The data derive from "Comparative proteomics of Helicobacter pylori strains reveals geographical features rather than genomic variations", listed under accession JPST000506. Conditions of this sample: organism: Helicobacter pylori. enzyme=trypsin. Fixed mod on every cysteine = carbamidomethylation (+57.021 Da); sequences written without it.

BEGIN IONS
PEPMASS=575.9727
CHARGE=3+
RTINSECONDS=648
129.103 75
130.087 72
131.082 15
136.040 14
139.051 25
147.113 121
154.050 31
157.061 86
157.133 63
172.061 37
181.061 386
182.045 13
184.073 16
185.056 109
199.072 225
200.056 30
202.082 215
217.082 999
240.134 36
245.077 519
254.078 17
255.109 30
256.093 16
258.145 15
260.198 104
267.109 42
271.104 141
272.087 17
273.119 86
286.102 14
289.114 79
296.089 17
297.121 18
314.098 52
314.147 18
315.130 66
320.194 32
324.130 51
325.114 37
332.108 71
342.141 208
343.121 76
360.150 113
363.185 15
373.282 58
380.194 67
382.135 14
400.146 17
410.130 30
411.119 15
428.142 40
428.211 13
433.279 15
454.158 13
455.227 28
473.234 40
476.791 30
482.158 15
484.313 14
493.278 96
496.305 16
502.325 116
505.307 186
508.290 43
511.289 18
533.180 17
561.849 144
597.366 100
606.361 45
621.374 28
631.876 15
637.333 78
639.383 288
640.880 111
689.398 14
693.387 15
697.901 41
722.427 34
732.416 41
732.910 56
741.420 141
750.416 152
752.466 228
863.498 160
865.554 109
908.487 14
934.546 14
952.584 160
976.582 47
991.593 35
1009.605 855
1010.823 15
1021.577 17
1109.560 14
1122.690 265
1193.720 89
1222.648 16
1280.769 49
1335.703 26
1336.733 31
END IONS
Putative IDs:
1. DESNSAIGSLLHELLK [very strong]
Modified residues: none
Theoretical neutral mass: 1724.8945 Da
Error: +1.0 ppm
Intensity explained: 71%
Bond coverage: 14 of 15
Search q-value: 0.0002
Organism: Helicobacter pylori
Order not shown by the fragments: D1-E2
Fragment matches:
217.082 → a2
1009.605 → y9
245.077 → b2
639.383 → y5
1122.690 → y10
752.466 → y6
202.082 → SN internal
505.307 → y9 2+
952.584 → y8
561.849 → y10 2+
271.104 → SNS-H2O internal
741.420 → y14 2+
147.113 → y1
502.325 → y4
360.150 → SNSA internal
640.880 → y12 2+
865.554 → y7
260.198 → y2
597.366 → y11 2+
493.278 → LLHE internal
1193.720 → y11
273.119 → NSA internal
289.114 → SNS internal
129.103 → y1-H2O
130.087 → y1-NH3
332.108 → b3
380.194 → LHE internal
373.282 → y3
732.910 → y14-NH3 2+
314.098 → b3-H2O
1280.769 → y12
267.109 → HE internal
732.416 → y14-H2O 2+
697.901 → y13 2+
428.142 → b4-H2O
240.134 → IGS-H2O internal
991.593 → y9-H2O
320.194 → y5 2+
476.791 → y8 2+
255.109 → NSA-H2O internal
621.374 → y5-H2O
533.180 → b5
184.073 → SN-H2O internal
496.305 → y9-H2O 2+
258.145 → IGS internal
433.279 → y7 2+
631.876 → y12-H2O 2+
484.313 → y4-H2O